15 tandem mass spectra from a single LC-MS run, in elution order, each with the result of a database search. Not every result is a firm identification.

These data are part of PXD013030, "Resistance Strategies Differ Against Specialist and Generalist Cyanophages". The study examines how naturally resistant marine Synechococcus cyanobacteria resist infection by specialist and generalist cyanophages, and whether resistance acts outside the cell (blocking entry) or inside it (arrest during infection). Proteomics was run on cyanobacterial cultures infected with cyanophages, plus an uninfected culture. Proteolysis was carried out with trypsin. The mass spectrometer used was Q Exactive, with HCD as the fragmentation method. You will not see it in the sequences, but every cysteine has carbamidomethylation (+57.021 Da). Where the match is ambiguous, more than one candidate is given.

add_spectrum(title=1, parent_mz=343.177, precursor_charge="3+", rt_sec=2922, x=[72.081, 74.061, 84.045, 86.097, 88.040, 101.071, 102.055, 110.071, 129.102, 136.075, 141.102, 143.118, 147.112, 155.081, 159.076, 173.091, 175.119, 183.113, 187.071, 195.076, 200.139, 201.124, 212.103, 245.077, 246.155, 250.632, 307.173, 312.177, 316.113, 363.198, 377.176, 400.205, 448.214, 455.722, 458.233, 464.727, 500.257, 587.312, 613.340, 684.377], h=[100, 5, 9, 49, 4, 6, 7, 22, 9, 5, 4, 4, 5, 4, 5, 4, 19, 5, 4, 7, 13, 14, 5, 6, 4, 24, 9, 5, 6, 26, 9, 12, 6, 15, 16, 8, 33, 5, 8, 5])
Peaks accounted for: 175.119: y1; 363.198: y3; 500.257: y4; 250.632: y4 2+; 613.340: y5; 307.173: y5 2+; 684.377: y6; 400.205: y7 2+; 464.727: y8 2+; 455.722: y8-H2O 2+; 201.124: a2; 159.076: int(DA-CO); 187.071: int(DA); 245.077: int(ED); 316.113: int(EDA); 72.081: imm. V; 74.061: imm. T; 84.045: imm. E-H2O; 86.097: imm. L/I; 88.040: imm. D; 102.055: imm. E; 110.071: imm. H
Assignment: VEDALHSTR
Probability: 99%
Other possibilities: none

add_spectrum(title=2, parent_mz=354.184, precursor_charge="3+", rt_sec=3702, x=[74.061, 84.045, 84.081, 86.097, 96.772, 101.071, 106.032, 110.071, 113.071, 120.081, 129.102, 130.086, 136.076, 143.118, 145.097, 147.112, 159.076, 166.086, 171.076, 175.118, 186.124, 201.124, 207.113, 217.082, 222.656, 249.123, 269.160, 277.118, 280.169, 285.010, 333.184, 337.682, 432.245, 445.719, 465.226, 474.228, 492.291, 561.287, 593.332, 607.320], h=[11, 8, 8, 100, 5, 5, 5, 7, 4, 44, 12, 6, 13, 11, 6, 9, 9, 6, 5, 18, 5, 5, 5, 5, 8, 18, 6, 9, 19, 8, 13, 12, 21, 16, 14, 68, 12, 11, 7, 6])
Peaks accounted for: 175.118: y1; 222.656: y3 2+; 280.169: y4 2+; 337.682: y5 2+; 445.719: y7 2+; 474.228: y8 2+; 465.226: y8-H2O 2+; 143.118: a2; 159.076: int(GT); 217.082: int(TD); 74.061: imm. T; 86.097: imm. L/I
Assignment: LGTDDDRLR
Probability: 99%
Other possibilities: none

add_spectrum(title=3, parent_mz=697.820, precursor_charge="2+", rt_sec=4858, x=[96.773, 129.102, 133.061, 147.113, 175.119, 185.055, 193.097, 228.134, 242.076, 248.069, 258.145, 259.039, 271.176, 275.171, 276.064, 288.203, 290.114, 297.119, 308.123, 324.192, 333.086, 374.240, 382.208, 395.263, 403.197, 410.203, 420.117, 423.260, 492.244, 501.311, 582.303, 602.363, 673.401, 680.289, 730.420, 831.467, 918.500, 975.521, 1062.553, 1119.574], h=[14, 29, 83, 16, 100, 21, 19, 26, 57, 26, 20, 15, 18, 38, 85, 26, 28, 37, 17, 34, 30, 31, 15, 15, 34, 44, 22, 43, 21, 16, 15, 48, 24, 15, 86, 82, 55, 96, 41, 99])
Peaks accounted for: 175.119: y1; 288.203: y2; 501.311: y4; 602.363: y5; 673.401: y6; 730.420: y7; 831.467: y8; 918.500: y9; 975.521: y10; 1062.553: y11; 1119.574: y12; 276.064: b2; 333.086: b3; 420.117: b4; 271.176: y2-NH3; 248.069: a2
Assignment: DCGSGSTGATNVLR
Probability: 99%
Other possibilities: none

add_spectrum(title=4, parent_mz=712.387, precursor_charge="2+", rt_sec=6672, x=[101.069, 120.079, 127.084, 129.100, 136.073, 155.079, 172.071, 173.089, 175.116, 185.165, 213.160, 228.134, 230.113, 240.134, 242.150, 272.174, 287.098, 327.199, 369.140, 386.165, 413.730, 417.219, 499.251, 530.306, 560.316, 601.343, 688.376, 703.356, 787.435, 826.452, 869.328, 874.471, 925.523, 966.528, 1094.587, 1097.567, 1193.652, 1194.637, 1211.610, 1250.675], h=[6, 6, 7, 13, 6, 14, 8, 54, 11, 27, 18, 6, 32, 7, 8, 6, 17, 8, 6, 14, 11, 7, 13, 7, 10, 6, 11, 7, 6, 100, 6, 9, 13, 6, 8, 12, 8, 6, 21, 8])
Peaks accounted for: 175.116: y1; 417.219: y3; 530.306: y4; 601.343: y5; 826.452: y7; 413.730: y7 2+; 925.523: y8; 1097.567: y10; 1211.610: y11; 213.160: b2; 327.199: b3; 499.251: b5; 185.165: a2; 172.071: int(NG); 242.150: int(LQ); 287.098: int(NGD); 386.165: int(VNGD); 101.069: imm. Q
Assignment: IVNGDVPQALQNR
Probability: 99%
Other possibilities: none

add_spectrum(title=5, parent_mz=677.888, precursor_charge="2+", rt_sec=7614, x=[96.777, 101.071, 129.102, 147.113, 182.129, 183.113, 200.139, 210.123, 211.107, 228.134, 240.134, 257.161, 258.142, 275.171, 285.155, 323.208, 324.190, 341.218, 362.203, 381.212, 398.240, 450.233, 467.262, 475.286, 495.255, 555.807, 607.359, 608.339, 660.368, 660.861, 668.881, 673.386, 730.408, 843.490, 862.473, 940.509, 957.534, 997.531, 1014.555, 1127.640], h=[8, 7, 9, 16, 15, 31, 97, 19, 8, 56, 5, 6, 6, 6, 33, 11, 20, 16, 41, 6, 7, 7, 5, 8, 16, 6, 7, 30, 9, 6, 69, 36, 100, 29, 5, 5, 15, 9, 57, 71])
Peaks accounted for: 147.113: y1; 275.171: y2; 362.203: y3; 475.286: y4; 673.386: y6; 730.408: y7; 843.490: y8; 957.534: y9; 1014.555: y10; 1127.640: y11; 228.134: b2; 341.218: b3; 398.240: b4; 129.102: y1-H2O; 257.161: y2-H2O; 258.142: y2-NH3; 940.509: y9-NH3; 997.531: y10-NH3; 555.807: y11-NH3 2+; 210.123: b2-H2O; 211.107: b2-NH3; 323.208: b3-H2O; 324.190: b3-NH3; 381.212: b4-NH3; 495.255: b5-NH3; 607.359: b6-H2O; 608.339: b6-NH3; 862.473: b9-H2O; 101.071: a1; 200.139: a2; 668.881: p-H2O 2+; 285.155: int(LGN)
Assignment: QVLGNLGPTISQK
Probability: 99%
Other possibilities: none

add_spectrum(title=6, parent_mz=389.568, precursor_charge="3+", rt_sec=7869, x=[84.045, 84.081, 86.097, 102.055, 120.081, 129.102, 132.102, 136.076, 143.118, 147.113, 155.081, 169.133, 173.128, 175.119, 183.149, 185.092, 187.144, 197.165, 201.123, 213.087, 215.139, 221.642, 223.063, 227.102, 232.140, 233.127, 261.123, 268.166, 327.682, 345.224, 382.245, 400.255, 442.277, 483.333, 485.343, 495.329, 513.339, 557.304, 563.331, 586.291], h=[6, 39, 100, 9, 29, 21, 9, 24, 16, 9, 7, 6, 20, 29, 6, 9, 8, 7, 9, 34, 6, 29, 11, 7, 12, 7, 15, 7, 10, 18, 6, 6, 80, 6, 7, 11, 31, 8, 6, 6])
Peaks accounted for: 175.119: y1; 232.140: y2; 345.224: y3; 442.277: y4; 221.642: y4 2+; 557.304: y5; 327.682: y6 2+; 400.255: b4; 513.339: b5; 382.245: b4-H2O; 495.329: b5-H2O; 485.343: a5; 173.128: int(SL-CO); 185.092: int(PD-CO); 201.123: int(SL); 213.087: int(PD); 268.166: int(PLG); 84.081: imm. K-NH3; 86.097: imm. L/I
Assignment: KLASLPDPLGR
Probability: 99%
Other possibilities: none

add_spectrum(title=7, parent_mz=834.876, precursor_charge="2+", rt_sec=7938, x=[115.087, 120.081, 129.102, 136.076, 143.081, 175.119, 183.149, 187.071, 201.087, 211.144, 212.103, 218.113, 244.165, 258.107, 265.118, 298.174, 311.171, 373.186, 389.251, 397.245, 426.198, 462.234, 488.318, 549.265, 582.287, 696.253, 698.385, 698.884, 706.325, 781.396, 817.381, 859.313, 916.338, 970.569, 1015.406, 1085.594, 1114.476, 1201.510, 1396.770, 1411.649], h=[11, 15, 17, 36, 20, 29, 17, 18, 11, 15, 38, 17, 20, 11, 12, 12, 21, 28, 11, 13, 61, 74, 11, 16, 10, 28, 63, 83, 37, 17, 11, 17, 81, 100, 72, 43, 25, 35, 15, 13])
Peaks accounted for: 175.119: y1; 696.253: y6; 859.313: y7; 916.338: y8; 1015.406: y9; 1114.476: y10; 1201.510: y11; 1411.649: y13; 706.325: y13 2+; 187.071: b2; 258.107: b3; 298.174: int(PLS); 397.245: int(PLSV); 136.076: imm. Y
Assignment: GEAPLSVVGYGCGSCR
Probability: 99%
Other possibilities: none

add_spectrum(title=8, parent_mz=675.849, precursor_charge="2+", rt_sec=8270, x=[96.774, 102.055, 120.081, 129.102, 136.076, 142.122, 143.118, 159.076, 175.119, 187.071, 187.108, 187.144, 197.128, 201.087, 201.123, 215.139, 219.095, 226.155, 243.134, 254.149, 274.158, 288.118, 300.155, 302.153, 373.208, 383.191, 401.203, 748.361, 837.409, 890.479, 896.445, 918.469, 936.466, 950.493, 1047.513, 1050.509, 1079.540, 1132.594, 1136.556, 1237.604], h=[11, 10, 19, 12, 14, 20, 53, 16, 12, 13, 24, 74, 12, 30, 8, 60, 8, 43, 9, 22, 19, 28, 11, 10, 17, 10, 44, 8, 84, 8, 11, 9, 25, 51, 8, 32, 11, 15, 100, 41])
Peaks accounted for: 219.095: y2; 837.409: y7; 950.493: y8; 1079.540: y9; 1136.556: y10; 1237.604: y11; 215.139: b2; 401.203: b4; 890.479: b8; 1132.594: b10; 201.087: y2-H2O; 197.128: b2-H2O; 254.149: b3-H2O; 383.191: b4-H2O; 187.144: a2; 373.208: a4; 159.076: int(TG); 187.071: int(GE); 243.134: int(EL); 288.118: int(TGE); 300.155: int(GEL); 102.055: imm. E; 136.076: imm. Y
Assignment: ITGELYGRLEEA
Probability: 99%
Other possibilities: none

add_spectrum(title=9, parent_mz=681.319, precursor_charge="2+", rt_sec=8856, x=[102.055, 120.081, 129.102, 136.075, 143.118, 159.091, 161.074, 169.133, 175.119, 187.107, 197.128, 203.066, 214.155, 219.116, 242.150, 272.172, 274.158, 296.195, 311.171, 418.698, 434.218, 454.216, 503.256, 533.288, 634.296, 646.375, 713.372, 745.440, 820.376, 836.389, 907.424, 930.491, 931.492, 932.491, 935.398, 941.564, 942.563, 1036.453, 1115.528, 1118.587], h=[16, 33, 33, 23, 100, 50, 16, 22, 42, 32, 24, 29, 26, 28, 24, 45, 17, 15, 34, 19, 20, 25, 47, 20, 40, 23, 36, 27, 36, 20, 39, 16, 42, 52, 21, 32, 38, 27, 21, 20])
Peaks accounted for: 175.119: y1; 272.172: y2; 713.372: y6; 1115.528: y9; 219.116: a2; 102.055: imm. E; 159.091: imm. W
Assignment: M[+15.9949]VCLEPWTGPR
Probability: 90%
Other possibilities: none

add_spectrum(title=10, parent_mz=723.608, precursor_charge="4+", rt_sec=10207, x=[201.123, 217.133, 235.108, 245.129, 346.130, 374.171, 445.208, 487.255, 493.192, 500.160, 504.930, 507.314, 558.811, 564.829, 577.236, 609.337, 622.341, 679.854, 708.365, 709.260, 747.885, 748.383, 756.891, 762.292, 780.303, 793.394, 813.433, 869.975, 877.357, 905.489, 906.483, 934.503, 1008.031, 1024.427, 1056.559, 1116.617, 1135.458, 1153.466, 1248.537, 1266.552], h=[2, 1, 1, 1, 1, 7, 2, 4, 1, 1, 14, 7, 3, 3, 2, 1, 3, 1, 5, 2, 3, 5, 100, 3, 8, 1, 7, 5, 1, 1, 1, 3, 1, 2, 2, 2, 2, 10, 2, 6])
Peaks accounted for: 507.314: y8 2+; 564.829: y9 2+; 622.341: y10 2+; 679.854: y11 2+; 708.365: y12 2+; 756.891: y13 2+; 504.930: y13 3+; 813.433: y14 2+; 869.975: y15 2+; 934.503: y16 2+; 1008.031: y17 2+; 1056.559: y18 2+; 235.108: b2; 493.192: b4; 709.260: b6; 780.303: b7; 877.357: b8; 1024.427: b9; 1153.466: b10; 1266.552: b11; 747.885: y13-H2O 2+; 748.383: y13-NH3 2+; 762.292: b7-H2O; 1135.458: b10-H2O; 1248.537: b11-H2O; 217.133: int(PF-CO); 245.129: int(PF); 374.171: int(PFE); 445.208: int(EAPF); 487.255: int(PFEL); 500.160: int(PGDDD)
Assignment: FSEESEAPFELIPGDDDARKEQIIR
Probability: 99%
Other possibilities: none

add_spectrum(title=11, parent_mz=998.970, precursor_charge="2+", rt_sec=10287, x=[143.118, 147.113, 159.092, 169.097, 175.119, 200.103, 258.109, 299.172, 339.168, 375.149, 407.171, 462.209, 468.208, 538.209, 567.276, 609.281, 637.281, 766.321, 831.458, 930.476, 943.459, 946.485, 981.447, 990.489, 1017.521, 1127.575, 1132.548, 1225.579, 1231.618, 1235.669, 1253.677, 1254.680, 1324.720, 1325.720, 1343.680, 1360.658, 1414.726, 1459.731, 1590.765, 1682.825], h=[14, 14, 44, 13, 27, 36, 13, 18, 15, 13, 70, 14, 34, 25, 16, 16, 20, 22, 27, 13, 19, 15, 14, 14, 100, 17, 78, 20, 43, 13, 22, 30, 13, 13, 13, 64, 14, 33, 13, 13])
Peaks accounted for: 147.113: y1; 1017.521: y10; 1132.548: y11; 1231.618: y12; 1360.658: y13; 1459.731: y14; 1590.765: y15; 407.171: b3; 538.209: b4; 637.281: b5; 766.321: b6; 609.281: a5; 375.149: int(GWM); 159.092: imm. W
Assignment: YGWMVEVDPTSADQTAVK
Probability: 90%
Other possibilities: none

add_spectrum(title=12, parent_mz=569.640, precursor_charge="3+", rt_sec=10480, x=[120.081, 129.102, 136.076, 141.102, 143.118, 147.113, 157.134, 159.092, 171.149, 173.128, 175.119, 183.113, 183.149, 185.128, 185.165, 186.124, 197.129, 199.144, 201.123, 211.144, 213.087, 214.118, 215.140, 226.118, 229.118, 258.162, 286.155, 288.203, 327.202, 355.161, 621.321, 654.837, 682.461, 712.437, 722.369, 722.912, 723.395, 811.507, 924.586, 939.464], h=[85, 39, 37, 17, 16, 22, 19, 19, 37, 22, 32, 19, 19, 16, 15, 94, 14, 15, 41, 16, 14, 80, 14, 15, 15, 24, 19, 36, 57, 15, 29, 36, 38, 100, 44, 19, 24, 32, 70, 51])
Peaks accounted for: 175.119: y1; 654.837: y13 2+; 286.155: b2; 258.162: a2; 159.092: imm. W
Assignment: WVIPLLGGHSSGAEQR
Probability: 60%
Other possibilities: TIANMTRILEDLGMK with an M+1 precursor (confidence 10%)

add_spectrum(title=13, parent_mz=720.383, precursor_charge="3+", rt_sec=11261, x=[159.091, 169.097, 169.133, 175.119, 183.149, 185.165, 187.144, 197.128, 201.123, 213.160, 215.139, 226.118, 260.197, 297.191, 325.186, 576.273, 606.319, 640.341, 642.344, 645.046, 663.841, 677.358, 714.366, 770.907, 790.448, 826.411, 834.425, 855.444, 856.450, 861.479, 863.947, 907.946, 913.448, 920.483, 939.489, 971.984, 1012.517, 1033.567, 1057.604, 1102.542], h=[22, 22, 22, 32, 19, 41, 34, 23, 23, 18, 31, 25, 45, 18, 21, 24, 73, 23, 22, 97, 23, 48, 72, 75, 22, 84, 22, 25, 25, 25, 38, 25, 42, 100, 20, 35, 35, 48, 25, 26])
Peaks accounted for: 175.119: y1; 606.319: y6; 677.358: y7; 790.448: y8; 861.479: y9; 1057.604: y11; 1102.542: b11; 856.450: y17-H2O 2+
Assignment: TGAVTPVAEFEPVALAGTSVSR
Probability: 90%
Other possibilities: none

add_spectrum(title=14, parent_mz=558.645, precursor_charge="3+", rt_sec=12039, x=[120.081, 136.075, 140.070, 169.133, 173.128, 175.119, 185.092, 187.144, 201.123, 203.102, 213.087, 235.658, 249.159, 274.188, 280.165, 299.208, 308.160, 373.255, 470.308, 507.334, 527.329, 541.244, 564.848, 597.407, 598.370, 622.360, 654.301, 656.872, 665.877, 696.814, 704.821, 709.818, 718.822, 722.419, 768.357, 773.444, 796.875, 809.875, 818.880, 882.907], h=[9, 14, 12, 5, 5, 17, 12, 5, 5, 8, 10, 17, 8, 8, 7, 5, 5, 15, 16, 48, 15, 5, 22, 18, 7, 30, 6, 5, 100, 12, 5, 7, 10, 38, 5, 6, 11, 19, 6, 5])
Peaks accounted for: 175.119: y1; 597.407: y5; 299.208: y5 2+; 507.334: y8 2+; 564.848: y9 2+; 622.360: y10 2+; 665.877: y11 2+; 722.419: y12 2+; 656.872: y11-H2O 2+; 213.087: b2-H2O; 203.102: a2; 173.128: int(LS-CO); 201.123: int(LS); 120.081: imm. F
Assignment: ETLSDDFRLPVLLR
Probability: 99%
Other possibilities: none

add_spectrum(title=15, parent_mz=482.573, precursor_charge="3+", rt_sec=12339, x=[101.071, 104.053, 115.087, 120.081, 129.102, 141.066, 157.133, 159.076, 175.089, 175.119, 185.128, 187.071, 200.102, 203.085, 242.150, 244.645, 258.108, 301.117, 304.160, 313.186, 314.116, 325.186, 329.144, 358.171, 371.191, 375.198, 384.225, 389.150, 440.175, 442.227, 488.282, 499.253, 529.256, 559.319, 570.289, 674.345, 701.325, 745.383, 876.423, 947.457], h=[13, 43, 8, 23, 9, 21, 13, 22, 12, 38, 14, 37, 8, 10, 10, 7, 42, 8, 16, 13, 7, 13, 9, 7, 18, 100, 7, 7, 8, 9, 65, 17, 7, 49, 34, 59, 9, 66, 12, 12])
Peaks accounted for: 175.119: y1; 304.160: y2; 375.198: y3; 488.282: y4; 244.645: y4 2+; 559.319: y5; 674.345: y6; 745.383: y7; 876.423: y8; 947.457: y9; 187.071: b2; 258.108: b3; 371.191: b4; 499.253: b5; 570.289: b6; 701.325: b7; 358.171: y3-NH3; 529.256: y10-H2O 2+; 159.076: a2; 157.133: int(AL-CO); 175.089: int(AM-CO); 185.128: int(AL); 200.102: int(QA); 203.085: int(AM); 242.150: int(LQ); 313.186: int(ALQ); 384.225: int(ALQA); 389.150: int(AMAD); 101.071: imm. Q; 104.053: imm. M
Assignment: ADALQAMADALAER
Probability: 99%
Other possibilities: none